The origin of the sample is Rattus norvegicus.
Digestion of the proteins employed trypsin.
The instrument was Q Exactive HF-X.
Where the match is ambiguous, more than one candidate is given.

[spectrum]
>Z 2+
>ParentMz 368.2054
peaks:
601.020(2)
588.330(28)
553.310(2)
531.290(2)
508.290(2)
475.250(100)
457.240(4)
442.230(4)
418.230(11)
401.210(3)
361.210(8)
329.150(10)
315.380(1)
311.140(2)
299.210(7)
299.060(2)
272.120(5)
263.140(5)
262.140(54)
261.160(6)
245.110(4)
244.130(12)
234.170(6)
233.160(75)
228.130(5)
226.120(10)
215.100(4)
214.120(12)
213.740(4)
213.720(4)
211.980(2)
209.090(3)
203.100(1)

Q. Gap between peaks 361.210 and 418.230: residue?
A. Peak-to-peak difference 57.020; matches glycine (G), residue mass 57.021.

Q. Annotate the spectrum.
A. 214.120 (int(GGV)); 244.130 (y2-H2O); 245.110 (y2-NH3); 261.160 (b2); 262.140 (y2); 361.210 (y3); 418.230 (y4); 457.240 (y5-H2O); 475.250 (y5); 588.330 (y6)

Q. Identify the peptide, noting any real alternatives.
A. FLGGVDK
Est. probability: 0.99

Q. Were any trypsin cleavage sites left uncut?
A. Zero.